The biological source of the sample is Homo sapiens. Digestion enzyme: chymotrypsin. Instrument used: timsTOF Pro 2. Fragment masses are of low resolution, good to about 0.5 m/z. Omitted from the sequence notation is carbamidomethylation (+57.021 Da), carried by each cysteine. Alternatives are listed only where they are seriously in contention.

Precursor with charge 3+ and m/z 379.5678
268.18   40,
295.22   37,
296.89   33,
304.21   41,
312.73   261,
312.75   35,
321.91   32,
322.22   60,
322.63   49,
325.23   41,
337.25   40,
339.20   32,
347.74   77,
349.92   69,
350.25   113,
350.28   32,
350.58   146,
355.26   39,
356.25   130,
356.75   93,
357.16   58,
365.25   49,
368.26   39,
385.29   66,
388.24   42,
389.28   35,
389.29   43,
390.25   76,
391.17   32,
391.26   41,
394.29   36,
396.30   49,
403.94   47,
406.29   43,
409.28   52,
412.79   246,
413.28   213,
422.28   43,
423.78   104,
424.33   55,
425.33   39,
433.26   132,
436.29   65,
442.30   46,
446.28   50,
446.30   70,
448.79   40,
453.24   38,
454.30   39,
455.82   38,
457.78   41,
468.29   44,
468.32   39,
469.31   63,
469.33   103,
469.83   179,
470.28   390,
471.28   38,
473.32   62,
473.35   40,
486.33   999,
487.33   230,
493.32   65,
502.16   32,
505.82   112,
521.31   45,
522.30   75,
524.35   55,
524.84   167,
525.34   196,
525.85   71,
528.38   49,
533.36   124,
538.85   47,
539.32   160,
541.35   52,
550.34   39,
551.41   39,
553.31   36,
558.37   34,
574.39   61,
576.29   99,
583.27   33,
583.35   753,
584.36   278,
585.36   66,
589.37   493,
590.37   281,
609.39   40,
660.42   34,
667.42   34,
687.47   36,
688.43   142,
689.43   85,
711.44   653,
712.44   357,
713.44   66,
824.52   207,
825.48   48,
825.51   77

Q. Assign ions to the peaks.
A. 356.25 (y6++), 412.79 (y7++), 413.28 (y3), 469.33 (y8++), 470.28 (y4), 471.28 (y4 isotope), 533.36 (y9++), 583.35 (y5), 584.36 (y5 isotope), 667.42 (b6), 711.44 (y6), 712.44 (y6 isotope), 824.52 (y7), 825.48 (y7 isotope)

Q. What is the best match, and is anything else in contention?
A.
#1 AQIIKIGRTH	near certain

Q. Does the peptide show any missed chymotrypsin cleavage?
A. Missed sites: 0.

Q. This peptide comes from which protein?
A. Fumarate hydratase, mitochondrial (FH, P07954), residues 226 to 235.